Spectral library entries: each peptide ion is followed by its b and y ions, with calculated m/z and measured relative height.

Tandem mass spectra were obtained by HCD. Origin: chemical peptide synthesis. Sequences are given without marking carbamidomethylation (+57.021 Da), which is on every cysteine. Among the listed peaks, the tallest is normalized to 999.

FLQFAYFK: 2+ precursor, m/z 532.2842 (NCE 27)
147.1128	120	y1
261.1598	320	b2
294.1812	130	y2
389.2183	110	b3
402.2080	60	y6^2
457.2445	110	y3
458.7500	20	y7^2
528.2817	140	y4
675.3501	539	y5
803.4086	999	y6
916.4927	170	y7

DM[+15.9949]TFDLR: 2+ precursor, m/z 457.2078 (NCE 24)
175.1190	80	y1
263.0696	450	b2
275.6528	20	y4^2
288.2030	689	y2
364.1173	100	b3
399.6944	50	y6^2
403.2299	190	y3
511.1857	10	b4
550.2984	360	y4
626.2126	30	b5
651.3461	999	y5

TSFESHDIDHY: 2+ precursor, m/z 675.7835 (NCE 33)
182.0812	130	y1
189.0870	549	b2
319.1401	809	y2
336.1554	130	b3
400.1721	190	y6^2
434.1670	370	y3
443.6881	340	y7^2
465.1980	110	b4
508.2094	220	y8^2
547.2511	320	y4
552.2300	30	b5
581.7437	789	y9^2
585.2465	240	b10^2
625.2596	539	y10^2
662.2780	639	y5
689.2889	90	b6
799.3369	549	y6
804.3159	300	b7
886.3690	999	y7
917.4000	140	b8
1015.4116	609	y8
1032.4269	709	b9
1162.4800	310	y9
1249.5120	40	y10

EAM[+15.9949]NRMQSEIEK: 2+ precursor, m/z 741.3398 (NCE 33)
147.1128	999	y1
201.0870	200	b2
276.1554	909	y2
389.2395	589	y3
547.2237	350	b9^2
676.8185	440	y11^2
964.3975	150	b8
1093.4401	889	b9
1206.5242	519	b10
1335.5668	320	b11

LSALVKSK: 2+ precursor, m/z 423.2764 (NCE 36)
147.1128	360	y1
201.1234	350	b2
234.1448	659	y2
272.1605	999	b3
287.6998	40	y5^2
323.2183	30	y6^2
362.2398	919	y3
461.3082	619	y4
574.3923	350	y5
645.4294	420	y6
732.4614	619	y7

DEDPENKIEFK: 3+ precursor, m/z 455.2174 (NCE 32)
147.1128	480	y1
245.0768	350	b2
294.1812	440	y2
360.1038	60	b3
389.7265	60	y6^2
423.2238	130	y3
454.2478	20	y7^2
502.7742	999	y8^2
536.3079	150	y4
560.2877	100	y9^2
664.4028	40	y5
778.4457	210	y6
907.4883	130	y7